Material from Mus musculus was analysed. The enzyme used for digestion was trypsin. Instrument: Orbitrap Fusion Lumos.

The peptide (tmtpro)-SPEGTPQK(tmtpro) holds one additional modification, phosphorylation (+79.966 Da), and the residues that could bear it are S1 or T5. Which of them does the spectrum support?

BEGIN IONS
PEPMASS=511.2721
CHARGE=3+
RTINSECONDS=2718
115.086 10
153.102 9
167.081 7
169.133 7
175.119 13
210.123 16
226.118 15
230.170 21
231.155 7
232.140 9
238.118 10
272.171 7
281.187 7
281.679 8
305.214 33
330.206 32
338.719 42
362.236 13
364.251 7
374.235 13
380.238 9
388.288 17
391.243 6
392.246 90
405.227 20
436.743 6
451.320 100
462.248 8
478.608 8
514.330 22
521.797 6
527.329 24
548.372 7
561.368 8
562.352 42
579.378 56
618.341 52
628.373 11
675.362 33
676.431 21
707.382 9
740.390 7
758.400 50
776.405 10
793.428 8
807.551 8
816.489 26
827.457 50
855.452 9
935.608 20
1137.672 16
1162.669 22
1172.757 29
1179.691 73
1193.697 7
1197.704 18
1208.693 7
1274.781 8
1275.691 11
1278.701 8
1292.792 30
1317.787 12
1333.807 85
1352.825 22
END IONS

Site: T5. Peptide: (tmtpro)-SPEGT(ph)PQK(tmtpro). Putting the modification on T5 matches b1 at 392.246, b3 at 618.341 and b4 at 675.362; putting it on S1 does not.

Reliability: 99%
Ions assigned: PQ internal (226.12) | y2-NH3++ (281.68) | intact tag (305.21) | y3-NH3++ (330.21) | y3++ (338.72) | a1 (364.25) | y4-H3PO4++ (380.24) | b1 (392.25) | y1 (451.32) | p-H3PO4+++ (478.61) | y7-H3PO4++ (521.80) | y2-H2O (561.37) | y2-NH3 (562.35) | y2 (579.38) | b3 (618.34) | b4 (675.36) | y3 (676.43) | b5-H3PO4 (758.40) | y5-H3PO4 (816.49) | b6-H3PO4 (855.45)